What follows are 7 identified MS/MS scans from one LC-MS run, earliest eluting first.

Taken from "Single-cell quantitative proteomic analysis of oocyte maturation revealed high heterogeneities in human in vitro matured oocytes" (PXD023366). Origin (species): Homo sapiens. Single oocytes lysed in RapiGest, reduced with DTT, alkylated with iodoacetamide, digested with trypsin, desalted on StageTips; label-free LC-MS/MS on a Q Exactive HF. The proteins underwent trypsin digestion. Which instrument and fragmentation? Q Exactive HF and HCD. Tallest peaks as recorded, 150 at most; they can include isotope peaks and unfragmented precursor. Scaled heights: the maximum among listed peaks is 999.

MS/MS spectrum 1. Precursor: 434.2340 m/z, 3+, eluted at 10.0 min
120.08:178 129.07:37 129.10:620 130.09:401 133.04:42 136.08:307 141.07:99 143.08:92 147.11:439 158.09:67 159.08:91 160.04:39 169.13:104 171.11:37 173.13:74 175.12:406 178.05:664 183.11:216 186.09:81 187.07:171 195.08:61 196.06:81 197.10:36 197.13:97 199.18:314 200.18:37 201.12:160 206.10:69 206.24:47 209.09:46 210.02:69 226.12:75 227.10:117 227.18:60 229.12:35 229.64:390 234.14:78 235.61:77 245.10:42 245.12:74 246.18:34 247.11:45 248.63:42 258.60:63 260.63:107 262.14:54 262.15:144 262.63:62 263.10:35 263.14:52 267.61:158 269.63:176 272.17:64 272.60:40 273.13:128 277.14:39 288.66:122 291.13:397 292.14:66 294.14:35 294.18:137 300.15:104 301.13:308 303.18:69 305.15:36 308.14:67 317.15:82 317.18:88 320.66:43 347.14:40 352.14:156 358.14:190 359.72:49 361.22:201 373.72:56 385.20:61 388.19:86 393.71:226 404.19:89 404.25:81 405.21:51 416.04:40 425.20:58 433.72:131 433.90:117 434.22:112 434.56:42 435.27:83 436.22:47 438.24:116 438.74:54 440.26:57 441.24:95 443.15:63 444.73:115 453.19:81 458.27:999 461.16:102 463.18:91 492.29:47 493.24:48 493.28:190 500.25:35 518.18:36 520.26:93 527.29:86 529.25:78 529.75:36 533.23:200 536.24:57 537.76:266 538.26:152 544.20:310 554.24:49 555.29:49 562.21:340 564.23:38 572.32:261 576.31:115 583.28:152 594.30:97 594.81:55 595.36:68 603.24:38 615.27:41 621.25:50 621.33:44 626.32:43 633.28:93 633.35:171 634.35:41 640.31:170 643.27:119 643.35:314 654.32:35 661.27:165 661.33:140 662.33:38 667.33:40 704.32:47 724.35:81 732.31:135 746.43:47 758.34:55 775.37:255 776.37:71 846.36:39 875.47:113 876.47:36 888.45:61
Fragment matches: 175.12 [y1 +R], 404.19 [y3 +ND], 533.23 [y4 +E], 661.33 [y5 +K], 775.37 [y6 +N], 388.19 [y6++], 888.45 [y7 +L], 444.73 [y7++], 537.76 [y9++ +GE], 594.30 [y10++ +I], 227.18 [b2 +II], 158.09 [y1-NH3], 258.60 [y4-NH3++], 758.34 [y6-NH3], 436.22 [y7-NH3++], 500.25 [y8-H2O++], 529.25 [y9-NH3++], 199.18 [a2], 200.18 [a2 13C], 529.75 [y9-NH3++ 13C], 538.26 [y9++ 13C], 594.81 [y10++ 13C], 662.33 [y5 13C], 776.37 [y6 13C]
Match: IIGELNKENDR
Confidence: high, 99%

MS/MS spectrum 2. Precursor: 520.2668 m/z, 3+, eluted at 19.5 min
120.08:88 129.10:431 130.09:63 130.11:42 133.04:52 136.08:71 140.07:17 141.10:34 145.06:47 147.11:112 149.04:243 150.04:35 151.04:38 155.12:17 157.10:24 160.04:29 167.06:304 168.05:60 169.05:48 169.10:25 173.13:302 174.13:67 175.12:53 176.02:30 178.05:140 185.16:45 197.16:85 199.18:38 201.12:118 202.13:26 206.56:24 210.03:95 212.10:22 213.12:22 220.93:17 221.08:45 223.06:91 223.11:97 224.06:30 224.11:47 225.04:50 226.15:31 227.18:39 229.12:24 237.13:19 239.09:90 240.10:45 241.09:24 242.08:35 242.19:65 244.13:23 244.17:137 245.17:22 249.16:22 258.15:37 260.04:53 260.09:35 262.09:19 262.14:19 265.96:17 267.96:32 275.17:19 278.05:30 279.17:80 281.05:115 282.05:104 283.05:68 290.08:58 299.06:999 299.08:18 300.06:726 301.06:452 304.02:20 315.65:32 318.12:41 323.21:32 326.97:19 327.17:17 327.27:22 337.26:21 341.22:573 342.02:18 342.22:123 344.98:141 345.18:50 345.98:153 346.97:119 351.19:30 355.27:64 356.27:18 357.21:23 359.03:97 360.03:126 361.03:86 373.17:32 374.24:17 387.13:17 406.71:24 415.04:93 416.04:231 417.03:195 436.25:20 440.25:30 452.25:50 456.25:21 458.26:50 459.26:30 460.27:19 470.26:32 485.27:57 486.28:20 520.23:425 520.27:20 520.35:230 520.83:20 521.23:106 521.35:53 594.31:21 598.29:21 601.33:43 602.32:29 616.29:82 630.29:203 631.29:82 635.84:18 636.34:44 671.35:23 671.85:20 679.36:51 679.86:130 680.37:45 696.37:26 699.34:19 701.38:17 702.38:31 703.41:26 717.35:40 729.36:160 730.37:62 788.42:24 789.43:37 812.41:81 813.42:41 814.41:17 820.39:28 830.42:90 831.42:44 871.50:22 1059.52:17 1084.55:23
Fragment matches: 147.11 [y1 +K], 244.17 [y2 +P], 341.22 [y3 +P], 470.26 [y4 +E], 630.29 [y5 +C[+57.0215]], 315.65 [y5++], 729.36 [y6 +V], 145.06 [b2 +GS], 260.09 [b3 +D], 373.17 [b4 +I], 616.29 [b6 +KD], 830.42 [b8 +IT], 129.10 [y1-H2O], 130.09 [y1-NH3], 226.15 [y2-H2O], 323.21 [y3-H2O], 452.25 [y4-H2O], 242.08 [b3-H2O], 598.29 [b6-H2O], 812.41 [b8-H2O], 406.71 [b8-H2O++], 345.18 [a4], 520.27 [parent+++], 133.04 [immonium C(cam)], 130.11 [y1-H2O 13C], 245.17 [y2 13C], 342.22 [y3 13C], 631.29 [y5 13C], 730.37 [y6 13C], 813.42 [b8-H2O 13C], 831.42 [b8 13C]
Match: GSDIKDITVC[+57.0215]EPPK
Confidence: fairly high, 85%
Could also be: GSDIKDLTVC[+57.0215]EPPK (very low, 15%)

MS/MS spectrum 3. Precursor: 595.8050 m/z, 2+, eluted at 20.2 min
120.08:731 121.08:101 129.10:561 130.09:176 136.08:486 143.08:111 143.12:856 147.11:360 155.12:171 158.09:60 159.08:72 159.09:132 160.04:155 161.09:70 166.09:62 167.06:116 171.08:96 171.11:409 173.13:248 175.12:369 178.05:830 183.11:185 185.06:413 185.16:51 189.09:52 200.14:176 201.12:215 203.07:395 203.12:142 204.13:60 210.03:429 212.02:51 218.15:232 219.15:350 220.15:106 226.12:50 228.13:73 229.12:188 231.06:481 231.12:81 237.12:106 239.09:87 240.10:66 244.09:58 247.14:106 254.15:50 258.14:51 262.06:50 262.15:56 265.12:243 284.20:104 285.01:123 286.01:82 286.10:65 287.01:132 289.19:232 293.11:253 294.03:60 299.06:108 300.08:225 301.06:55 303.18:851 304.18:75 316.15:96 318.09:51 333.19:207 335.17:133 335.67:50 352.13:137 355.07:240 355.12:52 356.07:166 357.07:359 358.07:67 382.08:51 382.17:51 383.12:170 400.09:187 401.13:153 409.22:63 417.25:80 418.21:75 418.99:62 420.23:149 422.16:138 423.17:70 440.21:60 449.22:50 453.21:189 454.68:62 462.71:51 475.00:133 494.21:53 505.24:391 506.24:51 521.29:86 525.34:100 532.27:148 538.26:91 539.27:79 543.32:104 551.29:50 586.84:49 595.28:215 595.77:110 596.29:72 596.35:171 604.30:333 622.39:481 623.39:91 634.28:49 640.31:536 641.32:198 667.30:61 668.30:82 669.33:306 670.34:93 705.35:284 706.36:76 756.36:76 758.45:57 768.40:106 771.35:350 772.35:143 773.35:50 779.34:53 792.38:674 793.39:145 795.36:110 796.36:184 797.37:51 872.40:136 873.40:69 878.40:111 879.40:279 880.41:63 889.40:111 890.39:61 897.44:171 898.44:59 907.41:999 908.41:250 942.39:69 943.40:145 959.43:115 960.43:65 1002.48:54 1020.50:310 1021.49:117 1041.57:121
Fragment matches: 175.12 [y1 +R], 303.18 [y2 +Q], 418.21 [y3 +D], 505.24 [y4 +S], 604.30 [y5 +V], 705.35 [y6 +T], 792.38 [y7 +S], 907.41 [y8 +D], 1020.50 [y9 +I], 171.11 [b2 +GI], 284.20 [b3 +I], 158.09 [y1-NH3], 889.40 [y8-H2O], 890.39 [y8-NH3], 1002.48 [y9-H2O], 143.12 [a2], 316.15 [internal IDS], 304.18 [y2 13C], 506.24 [y4 13C], 706.36 [y6 13C], 793.39 [y7 13C], 908.41 [y8 13C], 1021.49 [y9 13C]
Match: GIIDSTVSDQR
Confidence: high, 99%
Apparently also in the isolation window: FVM[+15.9949]QEEFSR [z=2] - 247.14 [b2], 262.15 [y2], 409.22 [y3], 538.26 [y4], 667.30 [y5], 795.36 [y6]

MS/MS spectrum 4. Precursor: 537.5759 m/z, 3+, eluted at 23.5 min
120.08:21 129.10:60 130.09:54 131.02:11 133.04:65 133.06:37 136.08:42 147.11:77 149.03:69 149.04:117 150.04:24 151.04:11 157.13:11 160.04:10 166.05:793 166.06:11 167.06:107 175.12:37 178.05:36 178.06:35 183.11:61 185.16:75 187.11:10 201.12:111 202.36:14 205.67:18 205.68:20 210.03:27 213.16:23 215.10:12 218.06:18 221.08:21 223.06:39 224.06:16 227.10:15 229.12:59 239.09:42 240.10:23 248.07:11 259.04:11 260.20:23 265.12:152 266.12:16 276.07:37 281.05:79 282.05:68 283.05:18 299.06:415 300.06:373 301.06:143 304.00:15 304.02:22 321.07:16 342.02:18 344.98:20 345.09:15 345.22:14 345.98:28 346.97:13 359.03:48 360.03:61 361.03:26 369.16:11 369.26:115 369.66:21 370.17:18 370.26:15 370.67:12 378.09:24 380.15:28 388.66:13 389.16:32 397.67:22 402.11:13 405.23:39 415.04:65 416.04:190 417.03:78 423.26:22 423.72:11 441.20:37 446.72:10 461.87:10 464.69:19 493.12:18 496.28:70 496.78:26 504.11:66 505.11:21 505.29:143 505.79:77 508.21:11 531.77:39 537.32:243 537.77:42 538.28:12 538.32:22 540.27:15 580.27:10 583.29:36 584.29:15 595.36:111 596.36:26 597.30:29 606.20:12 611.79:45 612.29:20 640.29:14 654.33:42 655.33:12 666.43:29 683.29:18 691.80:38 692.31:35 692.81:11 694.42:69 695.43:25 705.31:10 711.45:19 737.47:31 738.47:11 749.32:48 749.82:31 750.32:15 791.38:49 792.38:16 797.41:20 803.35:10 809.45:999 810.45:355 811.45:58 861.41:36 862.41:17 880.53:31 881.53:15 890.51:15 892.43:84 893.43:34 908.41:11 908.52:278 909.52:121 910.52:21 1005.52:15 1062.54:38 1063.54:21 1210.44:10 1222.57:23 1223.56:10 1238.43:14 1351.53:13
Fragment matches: 147.11 [y1 +K], 260.20 [y2 +L], 423.26 [y3 +Y], 583.29 [y4 +C[+57.0215]], 654.33 [y5 +A], 791.38 [y6 +H], 892.43 [y7 +T], 446.72 [y7++], 1005.52 [y8 +L], 1062.54 [y9 +G], 531.77 [y9++], 1222.57 [y10 +C[+57.0215]], 611.79 [y10++], 691.80 [y11++ +C[+57.0215]], 749.32 [y12++ +D], 229.12 [b2 +LD], 606.20 [b5 +C[+57.0215]C[+57.0215]G], 1351.53 [b11], 129.10 [y1-H2O], 130.09 [y1-NH3], 683.29 [y11-NH3++], 201.12 [a2], 133.04 [immonium C(cam)], 136.08 [immonium Y], 584.29 [y4 13C], 612.29 [y10++ 13C], 655.33 [y5 13C], 692.31 [y11++ 13C], 692.81 [y11++ 13C2], 749.82 [y12++ 13C], 750.32 [y12++ 13C2], 792.38 [y6 13C], 893.43 [y7 13C], 1063.54 [y9 13C], 1223.56 [y10 13C]
Match: LDC[+57.0215]C[+57.0215]GLTHAC[+57.0215]YLK
Confidence: fairly high, 90%

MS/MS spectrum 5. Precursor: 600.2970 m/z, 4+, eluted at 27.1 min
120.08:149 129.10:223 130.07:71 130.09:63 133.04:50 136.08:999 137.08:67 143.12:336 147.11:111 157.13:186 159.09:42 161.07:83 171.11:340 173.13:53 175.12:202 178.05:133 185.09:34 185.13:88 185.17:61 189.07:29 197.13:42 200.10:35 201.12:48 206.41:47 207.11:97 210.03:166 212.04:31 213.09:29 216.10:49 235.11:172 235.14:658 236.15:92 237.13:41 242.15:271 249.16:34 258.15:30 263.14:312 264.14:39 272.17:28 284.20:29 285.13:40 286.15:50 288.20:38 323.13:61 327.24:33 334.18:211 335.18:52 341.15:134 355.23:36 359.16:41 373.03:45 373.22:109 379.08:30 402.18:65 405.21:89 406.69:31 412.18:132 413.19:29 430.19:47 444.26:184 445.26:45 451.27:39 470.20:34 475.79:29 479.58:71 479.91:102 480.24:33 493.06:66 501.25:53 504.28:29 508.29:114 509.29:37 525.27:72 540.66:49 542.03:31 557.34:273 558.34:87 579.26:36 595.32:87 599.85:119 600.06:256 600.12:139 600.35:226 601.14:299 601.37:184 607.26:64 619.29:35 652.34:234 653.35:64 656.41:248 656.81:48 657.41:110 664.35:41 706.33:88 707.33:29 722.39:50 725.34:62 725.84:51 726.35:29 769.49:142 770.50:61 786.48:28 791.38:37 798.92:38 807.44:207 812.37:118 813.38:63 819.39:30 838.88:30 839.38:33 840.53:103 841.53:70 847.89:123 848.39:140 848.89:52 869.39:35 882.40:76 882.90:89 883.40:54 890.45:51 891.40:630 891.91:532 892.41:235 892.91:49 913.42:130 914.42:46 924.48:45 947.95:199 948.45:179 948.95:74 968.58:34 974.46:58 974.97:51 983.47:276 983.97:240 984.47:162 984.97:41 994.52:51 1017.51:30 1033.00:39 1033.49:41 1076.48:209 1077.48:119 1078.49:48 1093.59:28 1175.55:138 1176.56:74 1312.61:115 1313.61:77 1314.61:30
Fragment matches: 175.12 [y1 +R], 288.20 [y2 +I], 451.27 [y3 +Y], 508.29 [y4 +G], 595.32 [y5 +S], 652.34 [y6 +G], 812.37 [y7 +C[+57.0215]], 406.69 [y7++], 913.42 [y8 +T], 1076.48 [y9 +Y], 1175.55 [y10 +V], 1312.61 [y11 +H], 656.81 [y11++], 725.34 [y12++ +H], 847.89 [y15++ +GST], 891.40 [y16++ +S], 947.95 [y17++ +I], 983.47 [y18++ +A], 1033.00 [y19++ +V], 263.14 [b2 +VY], 334.18 [b3 +A], 504.28 [b5 +VA], 838.88 [y15-H2O++], 882.40 [y16-H2O++], 235.14 [a2], 143.12 [internal AV-CO], 157.13 [internal AI-CO], 171.11 [internal AV], 173.13 [internal IS-CO], 185.13 [internal AI], 201.12 [internal IS], 207.11 [internal YA-CO], 235.11 [internal YA], 237.13 [internal HV], 242.15 [internal AVA], 258.15 [internal ISG], 284.20 [internal VAI], 355.23 [internal AVAI], 405.21 [internal YAVA], 501.25 [internal HVYT], 133.04 [immonium C(cam)], 136.08 [immonium Y], 137.08 [immonium Y 13C], 236.15 [a2 13C], 264.14 [b2 13C], 335.18 [b3 13C], 509.29 [y4 13C], 653.35 [y6 13C], 725.84 [y12++ 13C], 813.38 [y7 13C], 839.38 [y15-H2O++ 13C], 848.39 [y15++ 13C], 848.89 [y15++ 13C2], 882.90 [y16-H2O++ 13C], 883.40 [y16-H2O++ 13C2], 891.91 [y16++ 13C], 892.41 [y16++ 13C2], 892.91 [y16++ 13C3], 914.42 [y8 13C], 948.45 [y17++ 13C], 948.95 [y17++ 13C2], 983.97 [y18++ 13C], 984.47 [y18++ 13C2], 984.97 [y18++ 13C3], 1033.49 [y19++ 13C], 1077.48 [y9 13C], 1078.49 [y9 13C2], 1176.56 [y10 13C], 1313.61 [y11 13C], 1314.61 [y11 13C2]
Match: VYAVAISGSTHHVYTC[+57.0215]GSGYIR
Confidence: high, 99%
Apparently also in the isolation window: ETQALVLAPTR [z=2] - 359.16 [b3], 373.22 [y3], 430.19 [b4], 444.26 [y4], 557.34 [y5], 656.41 [y6], 769.49 [y7], 840.53 [y8]

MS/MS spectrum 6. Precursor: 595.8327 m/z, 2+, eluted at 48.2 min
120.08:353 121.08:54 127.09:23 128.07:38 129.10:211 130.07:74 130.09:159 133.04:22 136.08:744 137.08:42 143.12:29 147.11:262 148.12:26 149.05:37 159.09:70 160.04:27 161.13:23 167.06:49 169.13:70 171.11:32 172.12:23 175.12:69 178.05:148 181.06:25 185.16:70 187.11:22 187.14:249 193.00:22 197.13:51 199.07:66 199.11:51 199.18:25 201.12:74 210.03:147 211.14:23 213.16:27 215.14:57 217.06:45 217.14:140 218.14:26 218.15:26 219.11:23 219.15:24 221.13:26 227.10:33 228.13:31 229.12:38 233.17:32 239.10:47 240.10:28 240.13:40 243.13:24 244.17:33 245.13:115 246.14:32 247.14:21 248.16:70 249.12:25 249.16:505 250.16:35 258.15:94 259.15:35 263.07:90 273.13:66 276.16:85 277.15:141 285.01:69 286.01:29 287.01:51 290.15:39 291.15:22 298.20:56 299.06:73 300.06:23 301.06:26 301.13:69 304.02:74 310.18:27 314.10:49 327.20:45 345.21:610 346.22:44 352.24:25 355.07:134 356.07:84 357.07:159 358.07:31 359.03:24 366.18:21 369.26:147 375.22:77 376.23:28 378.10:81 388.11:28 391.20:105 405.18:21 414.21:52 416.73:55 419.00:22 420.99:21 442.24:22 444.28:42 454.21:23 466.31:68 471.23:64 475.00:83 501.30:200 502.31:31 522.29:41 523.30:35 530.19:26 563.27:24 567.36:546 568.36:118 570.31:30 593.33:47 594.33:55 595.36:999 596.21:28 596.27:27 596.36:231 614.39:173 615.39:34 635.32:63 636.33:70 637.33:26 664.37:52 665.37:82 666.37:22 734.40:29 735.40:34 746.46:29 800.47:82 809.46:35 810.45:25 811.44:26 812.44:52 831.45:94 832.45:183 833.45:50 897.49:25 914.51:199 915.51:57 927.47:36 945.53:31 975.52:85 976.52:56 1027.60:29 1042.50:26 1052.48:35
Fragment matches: 147.11 [y1 +K], 248.16 [y2 +T], 345.21 [y3 +P], 444.28 [y4 +V], 501.30 [y5 +G], 614.39 [y6 +I], 800.47 [y7 +W], 914.51 [y8 +N], 1027.60 [y9 +L], 277.15 [b2 +YL], 391.20 [b3 +N], 129.10 [y1-H2O], 130.09 [y1-NH3], 327.20 [y3-H2O], 897.49 [y8-NH3], 249.16 [a2], 414.21 [internal LNW], 471.23 [internal NWIG], 136.08 [immonium Y], 159.09 [immonium W], 137.08 [immonium Y 13C], 148.12 [y1 13C], 250.16 [a2 13C], 346.22 [y3 13C], 502.31 [y5 13C], 615.39 [y6 13C], 915.51 [y8 13C]
Match: YLNWIGVPTK
Confidence: high, 99%

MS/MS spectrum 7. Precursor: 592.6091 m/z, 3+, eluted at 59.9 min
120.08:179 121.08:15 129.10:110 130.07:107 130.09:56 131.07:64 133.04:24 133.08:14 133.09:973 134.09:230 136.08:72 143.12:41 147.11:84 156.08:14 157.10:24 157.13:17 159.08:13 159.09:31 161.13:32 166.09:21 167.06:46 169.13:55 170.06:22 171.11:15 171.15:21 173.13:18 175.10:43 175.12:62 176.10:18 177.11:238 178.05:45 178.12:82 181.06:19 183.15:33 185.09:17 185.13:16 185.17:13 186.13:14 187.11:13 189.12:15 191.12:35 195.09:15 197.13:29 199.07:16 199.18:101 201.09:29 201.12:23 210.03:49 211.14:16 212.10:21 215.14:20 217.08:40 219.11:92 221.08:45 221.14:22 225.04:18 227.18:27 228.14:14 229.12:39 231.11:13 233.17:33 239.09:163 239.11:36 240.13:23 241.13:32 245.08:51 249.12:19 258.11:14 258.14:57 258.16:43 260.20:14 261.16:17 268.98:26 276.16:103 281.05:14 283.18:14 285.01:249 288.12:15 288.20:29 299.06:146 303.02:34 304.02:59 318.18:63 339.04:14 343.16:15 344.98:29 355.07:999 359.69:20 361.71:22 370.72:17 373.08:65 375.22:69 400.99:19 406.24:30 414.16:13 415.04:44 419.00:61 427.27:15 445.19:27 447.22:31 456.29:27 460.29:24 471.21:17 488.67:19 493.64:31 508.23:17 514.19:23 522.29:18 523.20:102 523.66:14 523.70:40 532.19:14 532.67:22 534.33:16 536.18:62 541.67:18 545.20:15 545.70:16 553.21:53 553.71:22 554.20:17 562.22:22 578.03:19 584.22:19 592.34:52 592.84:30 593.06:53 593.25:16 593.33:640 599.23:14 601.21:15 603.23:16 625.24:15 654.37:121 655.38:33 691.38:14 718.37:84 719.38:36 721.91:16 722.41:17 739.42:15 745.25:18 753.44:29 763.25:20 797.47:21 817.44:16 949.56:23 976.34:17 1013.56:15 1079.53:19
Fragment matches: 175.12 [y1 +R], 508.23 [y3 +WM[+15.9949]], 718.37 [y5 +PL], 359.69 [y5++], 817.44 [y6 +V], 1013.56 [y8 +PV], 245.08 [b2 +DE], 603.23 [b6], 763.25 [b7 +C[+57.0215]], 654.37 [y5-CH4SO], 753.44 [y6-CH4SO], 949.56 [y8-CH4SO], 745.25 [b7-H2O], 217.08 [a2], 133.04 [immonium C(cam)], 159.09 [immonium W], 655.38 [y5-CH4SO 13C], 719.38 [y5 13C]
Match: DESAEAC[+57.0215]PVVPLWM[+15.9949]R
Confidence: fairly high, 90%